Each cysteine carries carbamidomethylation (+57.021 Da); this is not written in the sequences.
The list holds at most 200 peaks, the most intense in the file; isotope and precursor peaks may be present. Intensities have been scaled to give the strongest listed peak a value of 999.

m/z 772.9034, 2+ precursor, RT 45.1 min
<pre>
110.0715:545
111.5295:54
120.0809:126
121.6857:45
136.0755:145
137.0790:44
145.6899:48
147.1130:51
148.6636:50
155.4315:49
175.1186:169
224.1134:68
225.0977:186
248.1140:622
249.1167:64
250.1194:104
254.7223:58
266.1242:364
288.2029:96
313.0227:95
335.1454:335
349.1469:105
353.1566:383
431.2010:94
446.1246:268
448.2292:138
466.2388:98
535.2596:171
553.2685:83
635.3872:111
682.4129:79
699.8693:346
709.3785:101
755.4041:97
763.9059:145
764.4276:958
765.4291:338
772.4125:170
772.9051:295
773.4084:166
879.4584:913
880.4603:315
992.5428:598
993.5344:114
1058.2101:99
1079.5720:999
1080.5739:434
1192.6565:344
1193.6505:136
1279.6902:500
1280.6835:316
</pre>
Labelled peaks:
y(9)	1079.57
y(6)	764.43
y(7)	879.46
b(3)-H2O	248.11
y(8)	992.54
Imm-H	110.07
y(11)	1279.69
y(9) M+1	1080.57
b(4)	353.16
b(3)	266.12
y(12)-H2O++	699.87
y(10)	1192.66
y(6) M+1	765.43
b(4)-H2O	335.15
y(11) M+1	1280.68
y(7) M+1	880.46
p++	772.91
int HS	225.10
b(6)-H2O	535.26
y(1)	175.12
p++ M+1	773.41
p-H2O++	763.91
b(5)-H2O	448.23
y(10) M+1	1193.65
Imm-F	120.08
y(5)	635.39
b(5)	466.24
y(2)	288.20
b(6)	553.27
b(3)-H2O M+1	249.12
Possible peptides:
- GAHSLSLN[Deamidated]EFTVIR: 0.99
Molecular formula: C68H109N19O22
Source protein: Zinc finger and BTB domain-containing protein 46 (ZBTB46, Q86UZ6)
Location: 402-415
Taxon: Homo sapiens
Observed mass: 1543.792 Da
Residues whose order the peaks leave open: G1-H3, F10-V12

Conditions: The sample is from Homo sapiens. Protease: trypsin. Ions fragmented via HCD.